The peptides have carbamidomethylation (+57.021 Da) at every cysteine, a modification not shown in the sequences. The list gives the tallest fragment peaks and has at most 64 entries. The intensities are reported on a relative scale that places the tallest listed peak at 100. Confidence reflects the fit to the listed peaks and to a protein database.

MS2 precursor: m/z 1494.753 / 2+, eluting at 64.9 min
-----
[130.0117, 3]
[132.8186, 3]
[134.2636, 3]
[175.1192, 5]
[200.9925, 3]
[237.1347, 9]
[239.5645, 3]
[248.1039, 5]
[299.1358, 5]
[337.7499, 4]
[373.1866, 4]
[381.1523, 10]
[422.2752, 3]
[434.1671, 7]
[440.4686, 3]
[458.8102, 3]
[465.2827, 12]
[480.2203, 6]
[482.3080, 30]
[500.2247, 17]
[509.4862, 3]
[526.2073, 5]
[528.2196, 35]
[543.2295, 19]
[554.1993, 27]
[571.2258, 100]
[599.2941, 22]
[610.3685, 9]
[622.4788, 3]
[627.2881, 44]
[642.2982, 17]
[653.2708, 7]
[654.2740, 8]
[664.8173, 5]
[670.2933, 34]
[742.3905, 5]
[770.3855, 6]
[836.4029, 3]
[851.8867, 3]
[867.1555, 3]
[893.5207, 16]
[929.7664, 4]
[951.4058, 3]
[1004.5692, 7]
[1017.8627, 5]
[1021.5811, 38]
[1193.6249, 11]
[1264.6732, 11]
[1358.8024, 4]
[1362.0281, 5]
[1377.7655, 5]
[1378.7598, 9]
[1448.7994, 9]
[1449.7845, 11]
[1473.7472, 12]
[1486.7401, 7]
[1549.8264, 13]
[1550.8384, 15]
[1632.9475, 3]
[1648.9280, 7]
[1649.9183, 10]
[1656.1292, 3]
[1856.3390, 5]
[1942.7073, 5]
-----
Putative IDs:
  (carb)-FGGEHVPNSPFQVTALAGDQPSVQPPLR, 0.99
Mods: carbamylation on the N-terminus
Molecular formula: C133H202N38O41
Calculated monoisotopic mass: 2987.4890 Da
Intensity explained: 57%
Cleavages seen: 15 of 27
Taxon: Homo sapiens
Fragment annotation: y1 175.12; internal-HV 237.13; b2 248.10; internal-PNS 299.14; internal-PFQ 373.19; internal-GGEH 381.15; b4 434.17; y4-NH3 465.28; y4 482.31; a5 543.23; b5 571.23; y5 610.37; a6 642.30; b6 670.29; y8 893.52; b9-NH3 951.41; y9-NH3 1004.57; y9 1021.58; y11 1193.62; y12 1264.67; y13 1377.77; y14 1448.80; y15 1549.83; y15 isotope 1550.84; y16 1648.93; y16 isotope 1649.92

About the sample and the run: The sample was sourced from Homo sapiens. Experimental condition: clinical group: histologically normal; time: adult; material: CD4+ T cells; extract: basic reversed-phase peptide fractionation; method: basic reversed-phase fractionation, LTQ Orbitrap Elite; fraction: 15. Proteins were digested with trypsin. The fragments were produced by HCD.